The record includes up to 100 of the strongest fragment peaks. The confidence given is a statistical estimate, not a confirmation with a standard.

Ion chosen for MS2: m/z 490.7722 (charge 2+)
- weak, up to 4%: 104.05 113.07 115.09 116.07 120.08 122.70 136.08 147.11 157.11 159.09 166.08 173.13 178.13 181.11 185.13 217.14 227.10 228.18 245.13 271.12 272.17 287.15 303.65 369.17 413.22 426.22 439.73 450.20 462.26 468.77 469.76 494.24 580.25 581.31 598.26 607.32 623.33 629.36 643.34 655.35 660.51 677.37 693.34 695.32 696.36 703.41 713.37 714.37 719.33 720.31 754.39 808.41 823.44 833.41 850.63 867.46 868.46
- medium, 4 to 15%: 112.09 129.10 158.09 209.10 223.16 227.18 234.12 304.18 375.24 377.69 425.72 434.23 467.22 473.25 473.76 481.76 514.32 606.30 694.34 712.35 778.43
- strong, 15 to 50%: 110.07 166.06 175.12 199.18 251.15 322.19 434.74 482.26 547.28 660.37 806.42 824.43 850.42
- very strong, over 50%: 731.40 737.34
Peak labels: [(175.12, "y1 +R"), (467.22, "y3 +YE"), (623.33, "y4 +R"), (377.69, "y5²⁺ +M"), (867.46, "y6 +L"), (434.23, "y6²⁺"), (227.18, "b2 +LL"), (514.32, "b4 +MR"), (677.37, "b5 +Y"), (806.42, "b6 +E"), (157.11, "y1-H2O"), (158.09, "y1-NH3"), (450.20, "y3-NH3"), (606.30, "y4-NH3"), (303.65, "y4-NH3²⁺"), (737.34, "y5-NH3"), (369.17, "y5-NH3²⁺"), (850.42, "y6-NH3"), (425.72, "y6-NH3²⁺"), (199.18, "a2"), (778.43, "a6"), (481.76, "parent-H2O²⁺"), (482.26, "parent-NH3²⁺"), (104.05, "immonium M"), (112.09, "immonium R-NH3"), (136.08, "immonium Y")]
Match: LLMRYER
Conf.: 0.99
PTMs: none
Elemental formula: C43H73N13O11S
Calculated mass: 979.5273 Da
Precursor error: +2.6 ppm
Share of listed intensity explained: 37%
Order not shown by the fragments: none

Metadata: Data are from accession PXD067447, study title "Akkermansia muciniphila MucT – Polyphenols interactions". Organism: Akkermansia muciniphila ATCC BAA-835. Sample details: strain: MucT (ATCC BAA-835); material: cells; medium: basal medium; treatment: vehicle control; time: 12 h. Enzyme: trypsin. For these measurements the instrument was Orbitrap Exploris 480 and fragmentation was done by HCD.